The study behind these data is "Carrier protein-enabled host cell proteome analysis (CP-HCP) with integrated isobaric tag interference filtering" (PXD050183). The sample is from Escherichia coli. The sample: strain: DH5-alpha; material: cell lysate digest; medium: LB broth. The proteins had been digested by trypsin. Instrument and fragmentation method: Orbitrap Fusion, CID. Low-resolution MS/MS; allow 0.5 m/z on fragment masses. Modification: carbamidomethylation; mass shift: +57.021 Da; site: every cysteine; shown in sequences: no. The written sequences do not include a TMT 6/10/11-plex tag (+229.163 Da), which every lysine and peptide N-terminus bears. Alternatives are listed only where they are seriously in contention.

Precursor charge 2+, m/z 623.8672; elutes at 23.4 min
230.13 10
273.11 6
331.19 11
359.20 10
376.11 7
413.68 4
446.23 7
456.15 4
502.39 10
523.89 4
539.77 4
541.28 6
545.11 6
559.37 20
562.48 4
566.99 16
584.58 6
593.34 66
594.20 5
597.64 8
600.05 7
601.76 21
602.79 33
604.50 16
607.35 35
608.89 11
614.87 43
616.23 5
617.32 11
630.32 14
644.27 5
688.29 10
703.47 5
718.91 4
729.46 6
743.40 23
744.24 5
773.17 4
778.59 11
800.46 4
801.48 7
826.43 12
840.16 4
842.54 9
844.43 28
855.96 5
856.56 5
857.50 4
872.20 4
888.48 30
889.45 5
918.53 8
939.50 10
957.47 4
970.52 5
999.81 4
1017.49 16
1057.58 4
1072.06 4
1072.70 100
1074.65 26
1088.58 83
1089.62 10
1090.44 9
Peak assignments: y_5 (617.32); y_6 (688.29); y_7 (801.48); y_8 (888.48); b_1 (359.20); b_2 (446.23); b_3 (559.37); b_4 (630.32); b_5 (743.40); b_6 (844.43); b_7 (957.47); b_8 (1072.70); y_2-17 (273.11); b_3-18 (541.28); b_6-18 (826.43); b_7-18 (939.50); a_1 (331.19); precursor-18^2+ (614.87); b_5 isotope (744.24); y_8 isotope (889.45)
Shortlist: {"ESLALTIDR": "99%"}
Elemental formula: C51[13C]4H96N13[15N]O18; Precursor mass error: +5.4 ppm; Backbone bonds with an ion: 8 of 8; Species: Escherichia coli; Observed mass: 1245.720 Da; Cleavage: one end was not made by the enzyme